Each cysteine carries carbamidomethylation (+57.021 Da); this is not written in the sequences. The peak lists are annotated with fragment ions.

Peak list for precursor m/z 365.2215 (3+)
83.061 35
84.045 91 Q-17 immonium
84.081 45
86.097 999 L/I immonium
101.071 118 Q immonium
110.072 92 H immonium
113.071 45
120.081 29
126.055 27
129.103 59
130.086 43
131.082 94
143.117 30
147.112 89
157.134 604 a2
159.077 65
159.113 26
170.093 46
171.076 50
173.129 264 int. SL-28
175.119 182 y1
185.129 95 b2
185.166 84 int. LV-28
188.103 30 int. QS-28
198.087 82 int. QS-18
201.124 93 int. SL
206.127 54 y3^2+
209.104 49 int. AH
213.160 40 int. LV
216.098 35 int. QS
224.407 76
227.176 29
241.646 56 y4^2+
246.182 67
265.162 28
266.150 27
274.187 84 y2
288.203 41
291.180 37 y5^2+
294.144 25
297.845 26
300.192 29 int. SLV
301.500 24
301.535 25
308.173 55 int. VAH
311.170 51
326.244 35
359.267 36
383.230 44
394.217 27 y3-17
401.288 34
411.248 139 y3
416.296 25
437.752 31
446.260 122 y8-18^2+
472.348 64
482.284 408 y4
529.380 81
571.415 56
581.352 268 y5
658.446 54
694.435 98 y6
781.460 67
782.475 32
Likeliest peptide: ALQSLVAHVR
Estimated confidence: 99%
Mods: none
Monoisotopic mass: 1092.6404 Da
Bond coverage: 7 of 9
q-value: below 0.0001
Source protein: DUF5063 domain-containing protein (OGH68_19845, A0ABY6I9V6)

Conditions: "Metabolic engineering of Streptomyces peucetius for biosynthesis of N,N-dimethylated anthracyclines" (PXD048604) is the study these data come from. The biological source of the sample is Streptomyces peucetius subsp. caesius. enzyme=trypsin. Spectra were recorded on Q Exactive HF using HCD fragmentation.